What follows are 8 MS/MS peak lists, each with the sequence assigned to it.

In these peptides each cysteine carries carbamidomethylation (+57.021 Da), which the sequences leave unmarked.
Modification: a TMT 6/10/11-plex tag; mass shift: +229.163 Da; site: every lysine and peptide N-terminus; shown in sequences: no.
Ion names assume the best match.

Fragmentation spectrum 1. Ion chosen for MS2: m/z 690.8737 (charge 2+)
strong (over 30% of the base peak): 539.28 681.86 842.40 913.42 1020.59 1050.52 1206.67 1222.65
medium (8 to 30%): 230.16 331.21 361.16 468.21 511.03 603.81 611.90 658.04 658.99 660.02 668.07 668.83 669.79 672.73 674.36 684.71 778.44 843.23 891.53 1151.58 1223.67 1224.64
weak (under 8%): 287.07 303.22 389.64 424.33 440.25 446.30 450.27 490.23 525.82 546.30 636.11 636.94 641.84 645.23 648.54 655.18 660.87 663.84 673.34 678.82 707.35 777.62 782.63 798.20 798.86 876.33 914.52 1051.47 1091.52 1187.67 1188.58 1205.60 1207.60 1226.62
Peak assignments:
361.16,y3+
490.23,y4+
674.36,y6+
842.40,y8+
913.42,y9+
1050.52,y10+
525.82,y10++
331.21,b1+
468.21,b2+
539.28,b3+
707.35,b5+
778.44,b6+
891.53,b7+
1020.59,b8+
511.03,b8++
1091.52,b9+
1206.67,b10+
603.81,b10++
450.27,b2-H2O+
303.22,a1+
440.25,a2+
681.86,parent-H2O++
843.23,y8+ M+1
914.52,y9+ M+1
1051.47,y10+ M+1
1207.60,b10+ M+1
Interpretation: THAPAALEADR - 99%
Elemental formula: C56[13C]4H98N17[15N]O19
Calculated monoisotopic mass: 1379.7360 Da
Error: -2.3 ppm
Share of listed intensity explained: 64%
Precursor neutral mass: 1379.733 Da
Order not fixed by the main ion series: P4-A5

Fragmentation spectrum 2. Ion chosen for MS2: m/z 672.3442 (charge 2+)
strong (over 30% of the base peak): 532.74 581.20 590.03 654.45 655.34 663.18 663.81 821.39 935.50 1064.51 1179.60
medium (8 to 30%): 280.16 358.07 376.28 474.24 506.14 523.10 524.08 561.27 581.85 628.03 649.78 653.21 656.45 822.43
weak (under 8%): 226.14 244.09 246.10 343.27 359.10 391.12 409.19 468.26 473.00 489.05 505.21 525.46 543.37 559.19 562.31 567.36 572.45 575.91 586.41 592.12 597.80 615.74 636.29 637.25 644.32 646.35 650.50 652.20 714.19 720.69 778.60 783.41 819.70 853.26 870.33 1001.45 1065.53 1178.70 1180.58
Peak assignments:
280.16,y2+
409.19,y3+
523.10,y4+
783.41,y6+
870.33,y7+
1001.45,y8+
343.27,b1+
474.24,b2+
561.27,b3+
821.39,b5+
935.50,b6+
1064.51,b7+
1178.70,b8+
391.12,y3-H2O+
505.21,y4-H2O+
506.14,y4-NH3+
652.20,y5-H2O+
653.21,y5-NH3+
853.26,y7-NH3+
543.37,b3-H2O+
646.35,a4+
663.18,parent-H2O++
562.31,b3+ M+1
822.43,b5+ M+1
1065.53,b7+ M+1
Interpretation: LMSLFNENF - 99%
Elemental formula: C59[13C]4H95N12[15N]O17S
Calculated monoisotopic mass: 1342.6794 Da
Error: -4.1 ppm
Share of listed intensity explained: 43%
Precursor neutral mass: 1342.674 Da
Order not fixed by the main ion series: L4-F5

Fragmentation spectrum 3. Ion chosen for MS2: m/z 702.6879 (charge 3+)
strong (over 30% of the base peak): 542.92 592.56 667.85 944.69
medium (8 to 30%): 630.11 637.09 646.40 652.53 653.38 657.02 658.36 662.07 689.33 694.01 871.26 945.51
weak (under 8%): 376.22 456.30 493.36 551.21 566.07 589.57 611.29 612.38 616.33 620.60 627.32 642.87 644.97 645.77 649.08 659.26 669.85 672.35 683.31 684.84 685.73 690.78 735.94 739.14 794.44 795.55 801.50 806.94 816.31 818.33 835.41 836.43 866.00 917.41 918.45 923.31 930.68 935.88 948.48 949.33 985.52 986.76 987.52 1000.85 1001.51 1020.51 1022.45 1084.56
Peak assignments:
794.44,y7+
923.31,y8+
1022.45,y9+
985.52,b7+
1084.56,b8+
542.92,b8++
592.56,b9++
657.02,b10++
944.69,b15++
871.26,b14++ or b6+
Interpretation: LGEDNINVVEGNEQFIS - 90%
Elemental formula: C88[13C]4H145N22[15N]O33
Calculated monoisotopic mass: 2105.0480 Da
Error: -2.9 ppm
Share of listed intensity explained: 32%
Precursor neutral mass: 2105.042 Da
Order not fixed by the main ion series: L1-N7, G11-F15, I16-S17

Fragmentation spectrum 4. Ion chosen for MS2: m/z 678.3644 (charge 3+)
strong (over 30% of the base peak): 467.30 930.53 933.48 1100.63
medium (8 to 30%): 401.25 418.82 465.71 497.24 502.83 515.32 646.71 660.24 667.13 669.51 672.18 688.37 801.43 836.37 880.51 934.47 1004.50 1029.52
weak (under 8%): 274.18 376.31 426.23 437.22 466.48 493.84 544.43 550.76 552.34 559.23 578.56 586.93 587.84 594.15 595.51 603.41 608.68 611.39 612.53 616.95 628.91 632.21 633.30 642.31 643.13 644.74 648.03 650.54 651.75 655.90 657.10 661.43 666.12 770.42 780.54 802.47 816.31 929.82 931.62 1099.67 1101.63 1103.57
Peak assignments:
274.18,y2+
611.39,y5+
836.37,y7+
418.82,y7++
933.48,y8+
467.30,y8++
1004.50,y9+
502.83,y9++
1103.57,y10+
552.34,y10++
616.95,y11++
559.23,b3+
688.37,b4+
801.43,b5+
401.25,b5++
930.53,b6+
465.71,b6++
1029.52,b7+
515.32,b7++
1100.63,b8+
550.76,b8++
648.03,b10++
880.51,b14++
931.62,b6+ M+1
934.47,y8+ M+1
1101.63,b8+ M+1
Interpretation: SIEEIEVAPPQAHEVR - 99%
Elemental formula: C86[13C]4H146N23[15N]O29
Calculated monoisotopic mass: 2032.0792 Da
Error: -3.9 ppm
Share of listed intensity explained: 70%
Precursor neutral mass: 2032.071 Da
Order not fixed by the main ion series: S1-E3, A12-E14, V15-R16

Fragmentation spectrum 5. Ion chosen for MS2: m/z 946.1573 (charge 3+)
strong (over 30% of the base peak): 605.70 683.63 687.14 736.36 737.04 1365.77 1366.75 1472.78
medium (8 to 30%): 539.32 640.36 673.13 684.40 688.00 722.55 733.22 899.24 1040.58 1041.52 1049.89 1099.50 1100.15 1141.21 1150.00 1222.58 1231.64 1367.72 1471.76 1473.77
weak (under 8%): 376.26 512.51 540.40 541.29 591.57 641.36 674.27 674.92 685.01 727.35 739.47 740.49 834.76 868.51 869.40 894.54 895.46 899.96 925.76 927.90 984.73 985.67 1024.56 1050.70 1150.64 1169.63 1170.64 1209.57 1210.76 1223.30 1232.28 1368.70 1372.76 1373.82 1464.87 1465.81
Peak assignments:
376.26,y1+
539.32,y2+
640.36,y3+
739.47,y4+
868.51,y5+
1040.58,y7+
1169.63,y8+
1365.77,y10+
683.63,y10++
1464.87,y11+
733.22,y11++
894.54,b6+
1209.57,b9+
605.70,b9++
1372.76,b10+
687.14,b10++
1471.76,b11+
736.36,b11++
899.24,b14++
1049.89,b17++
1099.50,b18++
1150.00,b19++
727.35,b11-H2O++
1222.58,b20-H2O++ or b20-NH3++
540.40,y2+ M+1
641.36,y3+ M+1
740.49,y4+ M+1
869.40,y5+ M+1
1041.52,y7+ M+1
1170.64,y8+ M+1
1465.81,y11+ M+1
Interpretation: LHISDVEGEYVPVEGDEVTYK - 99%
Elemental formula: C122[13C]8H200N26[15N]2O42
Calculated monoisotopic mass: 2835.4584 Da
Error: -2.9 ppm
Share of listed intensity explained: 59%
Precursor neutral mass: 2835.450 Da
Order not fixed by the main ion series: L1-V6, E7-E9, P12-V13, G15-D16

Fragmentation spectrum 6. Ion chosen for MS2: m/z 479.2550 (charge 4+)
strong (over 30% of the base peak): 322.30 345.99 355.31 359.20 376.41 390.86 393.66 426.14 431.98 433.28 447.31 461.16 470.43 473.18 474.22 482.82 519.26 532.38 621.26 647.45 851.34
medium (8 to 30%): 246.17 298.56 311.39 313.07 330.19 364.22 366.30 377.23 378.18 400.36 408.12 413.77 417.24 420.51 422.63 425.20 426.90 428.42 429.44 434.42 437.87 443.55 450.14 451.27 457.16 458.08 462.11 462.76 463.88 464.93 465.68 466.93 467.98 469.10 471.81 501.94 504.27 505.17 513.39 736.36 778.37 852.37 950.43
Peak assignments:
246.17,y2+
359.20,y3+
474.22,y4+
621.26,y5+
736.36,y6+
851.34,y7+
426.14,y7++
950.43,y8+
390.86,b5++
447.31,b6++
482.82,b7++
532.38,b8++
355.31,b8+++
393.66,b9+++
647.45,b10++
431.98,b10+++
778.37,b12++
519.26,b12+++
457.16,y4-NH3+
425.20,b2-H2O+
322.30,b4++ or b7+++
852.37,y7+ M+1
Interpretation: RGEAHLAVN[Deamidated]DFDLAR - 99%
Elemental formula: C80[13C]4H133N24[15N]O26
Calculated monoisotopic mass: 1912.9958 Da
Error: -2.6 ppm
Share of listed intensity explained: 57%
Precursor neutral mass: 1912.991 Da
Order not fixed by the main ion series: R1-H5, A14-R15

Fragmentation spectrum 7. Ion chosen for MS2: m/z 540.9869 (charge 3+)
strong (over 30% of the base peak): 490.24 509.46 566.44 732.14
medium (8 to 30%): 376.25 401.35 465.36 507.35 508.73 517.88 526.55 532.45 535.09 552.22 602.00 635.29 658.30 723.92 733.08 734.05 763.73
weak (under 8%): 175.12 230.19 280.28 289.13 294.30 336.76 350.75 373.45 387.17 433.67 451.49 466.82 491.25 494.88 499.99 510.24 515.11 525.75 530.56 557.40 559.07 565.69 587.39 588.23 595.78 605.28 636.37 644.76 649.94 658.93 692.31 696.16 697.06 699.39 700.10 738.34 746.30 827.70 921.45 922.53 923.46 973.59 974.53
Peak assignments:
175.12,y1+
490.24,y4+
605.28,y5+
692.31,y6+
921.45,y8+
517.88,y9++
587.39,b1+
465.36,b4++
566.44,b6++
602.00,b7++
658.30,b8++
723.92,b9++
401.35,b3++ or y3-H2O+
508.73,b5++ or y9-H2O++
535.09,parent-H2O+++
491.25,y4+ M+1
588.23,b1+ M+1
Interpretation: KITQSN[Deamidated]AIMR - 99%
Elemental formula: C64[13C]8H127N17[15N]2O20S
Calculated monoisotopic mass: 1619.9435 Da
Error: -2.8 ppm
Share of listed intensity explained: 47%
Precursor neutral mass: 1619.939 Da
Order not fixed by the main ion series: T3-Q4

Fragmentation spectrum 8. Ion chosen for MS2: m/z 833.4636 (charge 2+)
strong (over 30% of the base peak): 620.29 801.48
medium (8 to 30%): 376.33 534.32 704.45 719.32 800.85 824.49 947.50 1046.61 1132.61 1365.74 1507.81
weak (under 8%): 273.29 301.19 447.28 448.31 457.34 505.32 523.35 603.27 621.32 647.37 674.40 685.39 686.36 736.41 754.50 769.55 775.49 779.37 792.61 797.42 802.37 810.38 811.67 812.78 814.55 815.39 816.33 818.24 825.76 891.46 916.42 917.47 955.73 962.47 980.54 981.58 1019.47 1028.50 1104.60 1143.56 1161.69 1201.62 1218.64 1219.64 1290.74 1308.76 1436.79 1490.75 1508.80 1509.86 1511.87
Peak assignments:
376.33,y1+
447.28,y2+
534.32,y3+
647.37,y4+
704.45,y5+
775.49,y6+
947.50,y8+
1046.61,y9+
1161.69,y10+
1218.64,y11+
1365.74,y12+
301.19,b1+
448.31,b2+
505.32,b3+
620.29,b4+
719.32,b5+
891.46,b7+
962.47,b8+
1019.47,b9+
1132.61,b10+
1219.64,b11+
1290.74,b12+
814.55,y7-H2O+
1028.50,y9-H2O+
1143.56,y10-H2O+
816.33,b6-H2O+
273.29,a1+
824.49,parent-H2O++
621.32,b4+ M+1
Interpretation: AFGDVDGAGISAK - 99%
Elemental formula: C68[13C]8H122N16[15N]2O23
Calculated monoisotopic mass: 1664.9139 Da
Error: -0.8 ppm
Share of listed intensity explained: 50%
Precursor neutral mass: 1664.913 Da
Order not fixed by the main ion series: D6-G7

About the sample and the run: In terms of species, the sample is from Rattus norvegicus. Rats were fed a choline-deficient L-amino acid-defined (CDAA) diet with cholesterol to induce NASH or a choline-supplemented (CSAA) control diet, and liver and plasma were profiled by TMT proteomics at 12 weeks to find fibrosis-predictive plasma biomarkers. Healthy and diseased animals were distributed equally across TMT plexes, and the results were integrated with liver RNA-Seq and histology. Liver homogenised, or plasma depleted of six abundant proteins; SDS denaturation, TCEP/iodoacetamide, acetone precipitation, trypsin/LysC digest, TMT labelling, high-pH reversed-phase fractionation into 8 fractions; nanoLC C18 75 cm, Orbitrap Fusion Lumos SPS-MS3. Sample details: strain: Han Wistar (RjHan:WI); time: 12 weeks on diet; diet: CDAA and CSAA animals mixed in one TMT plex. Digested with trypsin. The measurements used Orbitrap Fusion Lumos as the mass spectrometer and CID for fragmentation. Fragment masses are of low resolution, good to about 0.5 m/z.